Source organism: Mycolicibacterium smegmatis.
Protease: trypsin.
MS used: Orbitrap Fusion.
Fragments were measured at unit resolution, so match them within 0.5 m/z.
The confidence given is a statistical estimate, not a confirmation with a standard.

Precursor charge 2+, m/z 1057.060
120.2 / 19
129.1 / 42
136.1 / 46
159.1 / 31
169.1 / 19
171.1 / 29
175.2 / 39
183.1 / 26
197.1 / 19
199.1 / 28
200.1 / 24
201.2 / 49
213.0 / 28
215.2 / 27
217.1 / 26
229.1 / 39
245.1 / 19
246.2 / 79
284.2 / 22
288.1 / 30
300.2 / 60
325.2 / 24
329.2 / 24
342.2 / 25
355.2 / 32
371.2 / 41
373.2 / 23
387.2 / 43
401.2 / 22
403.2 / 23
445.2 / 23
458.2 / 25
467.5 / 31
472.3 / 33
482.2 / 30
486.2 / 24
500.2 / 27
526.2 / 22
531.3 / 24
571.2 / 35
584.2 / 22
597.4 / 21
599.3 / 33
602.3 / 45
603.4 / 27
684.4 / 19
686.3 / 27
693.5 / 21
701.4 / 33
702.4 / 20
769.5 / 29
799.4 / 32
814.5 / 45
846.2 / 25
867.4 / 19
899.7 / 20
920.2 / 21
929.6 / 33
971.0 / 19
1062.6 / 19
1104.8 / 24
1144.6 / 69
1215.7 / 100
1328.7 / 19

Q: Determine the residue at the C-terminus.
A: Residue: arginine (R).

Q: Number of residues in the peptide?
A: Length: 22 residues.

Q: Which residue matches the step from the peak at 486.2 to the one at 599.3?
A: gap=113.1; residue=leucine or isoleucine (L/I); residue mass=113.1

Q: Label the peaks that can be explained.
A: 175.2 y1+ +R, 246.2 y2+ +A, 531.3 y5+ +GLD, 602.3 y6+ +A, 701.4 y7+ +V, 814.5 y8+ +L, 929.6 y9+ +D, 1144.6 y12+ +SGA, 1215.7 y13+ +A, 1328.7 y14+ +I, 199.1 b2+ +VV, 300.2 b3+ +T, 486.2 b5+ +DA, 599.3 b6+ +L, 684.4 y7-NH3+, 171.1 a2+, 387.2 a4+, 458.2 a5+, 702.4 y7+ isotope

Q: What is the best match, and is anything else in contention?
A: VVTDALADIASGADLVAGLDAR (99%)

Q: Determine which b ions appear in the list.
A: b2, b3, b5 and b6.

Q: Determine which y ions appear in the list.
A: y1, y2, y5, y6, y7, y8, y9, y12, y13 and y14.

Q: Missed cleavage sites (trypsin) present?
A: There are none.

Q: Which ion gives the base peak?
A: The peak at m/z 1215.7 is assigned to y13+, which represents the last 13 residues (ASGADLVAGLDAR), charge 1+.